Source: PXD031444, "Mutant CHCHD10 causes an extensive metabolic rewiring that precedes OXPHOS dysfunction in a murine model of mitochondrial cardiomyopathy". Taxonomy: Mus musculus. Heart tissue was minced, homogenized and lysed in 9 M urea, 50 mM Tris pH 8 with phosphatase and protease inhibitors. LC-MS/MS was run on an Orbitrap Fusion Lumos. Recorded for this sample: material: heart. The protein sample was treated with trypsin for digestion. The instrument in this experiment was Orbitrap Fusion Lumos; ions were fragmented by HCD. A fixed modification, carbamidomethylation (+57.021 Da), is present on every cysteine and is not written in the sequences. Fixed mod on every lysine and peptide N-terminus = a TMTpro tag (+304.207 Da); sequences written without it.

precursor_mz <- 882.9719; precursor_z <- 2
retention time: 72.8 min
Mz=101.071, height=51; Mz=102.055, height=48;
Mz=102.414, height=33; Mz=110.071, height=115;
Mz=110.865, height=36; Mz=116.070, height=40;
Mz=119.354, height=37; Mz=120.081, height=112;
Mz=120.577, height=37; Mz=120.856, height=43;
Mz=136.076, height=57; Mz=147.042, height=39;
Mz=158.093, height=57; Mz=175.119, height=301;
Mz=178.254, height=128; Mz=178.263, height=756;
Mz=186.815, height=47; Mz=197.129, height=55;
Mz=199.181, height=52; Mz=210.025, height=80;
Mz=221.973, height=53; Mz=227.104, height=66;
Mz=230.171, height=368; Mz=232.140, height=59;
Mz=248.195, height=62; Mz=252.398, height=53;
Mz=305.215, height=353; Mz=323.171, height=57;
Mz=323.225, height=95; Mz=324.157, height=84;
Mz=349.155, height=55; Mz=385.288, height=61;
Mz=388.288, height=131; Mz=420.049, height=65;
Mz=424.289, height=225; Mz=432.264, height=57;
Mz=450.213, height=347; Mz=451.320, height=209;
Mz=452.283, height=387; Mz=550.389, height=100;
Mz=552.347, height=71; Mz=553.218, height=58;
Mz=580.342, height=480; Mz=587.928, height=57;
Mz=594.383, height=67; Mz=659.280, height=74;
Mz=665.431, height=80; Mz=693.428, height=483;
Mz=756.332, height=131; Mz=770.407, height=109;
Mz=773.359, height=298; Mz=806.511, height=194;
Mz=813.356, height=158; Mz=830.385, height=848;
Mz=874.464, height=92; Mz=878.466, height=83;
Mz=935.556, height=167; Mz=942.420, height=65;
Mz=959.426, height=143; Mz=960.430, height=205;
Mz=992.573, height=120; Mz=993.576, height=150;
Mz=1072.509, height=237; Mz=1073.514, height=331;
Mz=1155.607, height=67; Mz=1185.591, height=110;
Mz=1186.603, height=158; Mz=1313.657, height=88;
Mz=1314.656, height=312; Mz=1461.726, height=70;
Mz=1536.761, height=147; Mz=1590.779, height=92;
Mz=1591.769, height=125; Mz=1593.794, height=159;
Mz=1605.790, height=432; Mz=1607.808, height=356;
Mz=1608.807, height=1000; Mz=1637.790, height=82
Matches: {"FQILEGPPESMGR": "99%"}
Mods: only the fixed ones
Elemental formula: C72[13C]7H126N18[15N]2O23S
Precursor error: +5.2 ppm
Bond coverage: 9 of 12
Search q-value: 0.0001
Measured neutral mass: 1763.929 Da
Marked peaks:
| m/z | ion |
|---|---|
| 830.385 | y8 |
| 693.428 | b3 |
| 580.342 | b2 |
| 452.283 | b1 |
| 305.215 | tag ion |
| 450.213 | y4 |
| 175.119 | y1 |
| 773.359 | y7 |
| 1072.509 | y10 |
| 424.289 | a1 |
| 806.511 | b4 |
| 935.556 | b5 |
| 813.356 | y8-NH3 |
| 1186.603 | y11 13C |
| 993.576 | b6 13C |
| 959.426 | y9 |
| 756.332 | y7-NH3 |
| 992.573 | b6 |
| 120.081 | immonium F |
| 1185.591 | y11 |
| 874.464 | precursor-NH3(2+) |
| 1313.657 | y12 |
| 324.157 | int(PPE) |
| 665.431 | a3 |
| 659.280 | y6-NH3 |
| 552.347 | a2 |
| 227.104 | int(PE) |
| 232.140 | y2 |
| 158.093 | y1-NH3 |
| 101.071 | immonium Q |
| 102.055 | immonium E |